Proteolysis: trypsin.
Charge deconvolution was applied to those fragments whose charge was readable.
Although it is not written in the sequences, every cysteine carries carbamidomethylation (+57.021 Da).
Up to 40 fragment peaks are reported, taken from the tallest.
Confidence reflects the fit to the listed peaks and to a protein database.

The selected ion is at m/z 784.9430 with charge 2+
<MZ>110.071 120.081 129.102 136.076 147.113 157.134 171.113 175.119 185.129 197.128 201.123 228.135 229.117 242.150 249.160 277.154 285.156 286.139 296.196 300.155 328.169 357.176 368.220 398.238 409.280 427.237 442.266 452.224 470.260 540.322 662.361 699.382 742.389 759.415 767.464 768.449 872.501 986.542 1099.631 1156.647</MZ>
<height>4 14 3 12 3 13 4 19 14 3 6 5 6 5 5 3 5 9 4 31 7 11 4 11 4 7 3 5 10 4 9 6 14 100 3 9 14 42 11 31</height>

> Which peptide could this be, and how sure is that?
1. ALDLGINLPPLGGYR [confident]

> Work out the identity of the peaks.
{"y1": 175.119, "y4": 452.224, "y6": 662.361, "y7": 759.415, "y8": 872.501, "y9": 986.542, "y10": 1099.631, "y11": 1156.647, "b2": 185.129, "b3": 300.155, "b5": 470.260, "y7-NH3": 742.389, "a2": 157.134, "a5": 442.266, "LG internal": 171.113, "LD-CO internal": 201.123, "IN internal": 228.135, "LD internal": 229.117, "GIN internal": 285.156, "DLG internal": 286.139, "LGIN internal": 398.238, "immonium Y": 136.076}